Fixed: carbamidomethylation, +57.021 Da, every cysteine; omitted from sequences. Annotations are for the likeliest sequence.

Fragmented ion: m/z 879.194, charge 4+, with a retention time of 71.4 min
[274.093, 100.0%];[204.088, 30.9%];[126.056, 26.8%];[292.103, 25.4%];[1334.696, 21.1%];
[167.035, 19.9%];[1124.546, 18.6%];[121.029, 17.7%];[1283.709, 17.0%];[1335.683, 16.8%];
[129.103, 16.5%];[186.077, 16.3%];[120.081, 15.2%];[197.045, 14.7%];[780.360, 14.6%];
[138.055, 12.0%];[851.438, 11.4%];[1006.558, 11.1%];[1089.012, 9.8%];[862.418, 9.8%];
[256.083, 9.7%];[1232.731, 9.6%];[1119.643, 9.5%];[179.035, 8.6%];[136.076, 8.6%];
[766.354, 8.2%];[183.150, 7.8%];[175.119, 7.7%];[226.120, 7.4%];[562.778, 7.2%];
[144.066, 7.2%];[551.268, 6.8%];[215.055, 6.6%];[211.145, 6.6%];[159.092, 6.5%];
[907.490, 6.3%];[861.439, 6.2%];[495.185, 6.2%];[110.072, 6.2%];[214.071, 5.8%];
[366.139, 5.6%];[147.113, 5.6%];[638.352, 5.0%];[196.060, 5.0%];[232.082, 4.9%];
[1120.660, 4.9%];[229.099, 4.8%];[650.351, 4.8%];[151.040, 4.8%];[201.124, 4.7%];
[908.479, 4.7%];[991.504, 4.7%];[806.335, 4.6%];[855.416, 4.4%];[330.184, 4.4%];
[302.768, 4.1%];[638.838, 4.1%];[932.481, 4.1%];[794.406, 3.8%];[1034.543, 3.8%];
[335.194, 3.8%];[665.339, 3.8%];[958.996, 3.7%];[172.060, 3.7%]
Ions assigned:
147.113 → y1 +K
335.194 → y3 +ST
855.416 → y7
1124.546 → y10 +PTA
562.778 → y10(2+)
1334.696 → y12 +PL
794.406 → b7
907.490 → b8 +I
1006.558 → b9 +V
1119.643 → b10 +L
1232.731 → b11 +L
129.103 → y1-H2O
201.124 → a2
138.055 → HexNAc fragment
144.066 → HexNAc fragment
186.077 → HexNAc-H2O
204.088 → HexNAc
274.093 → NeuAc-H2O
292.103 → NeuAc
366.139 → HexHexNAc
1283.709 → Y0(2+)
183.150 → int. LP-CO
211.145 → int. LP
226.120 → int. PQ
650.351 → int. PQPDIV
136.076 → imm. Y
Call: DLKPQPDIVLLPLPTAYELDSTK, carrying O-linked sugar of composition HexNAc1Hex1NeuAc2 (+947.323 Da) at an undetermined site (0.90)
Measured neutral mass: 3512.747 Da

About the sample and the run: The study covers Mus musculus and Rattus norvegicus. The digest was prepared with trypsin. MS/MS fragmentation: HCD.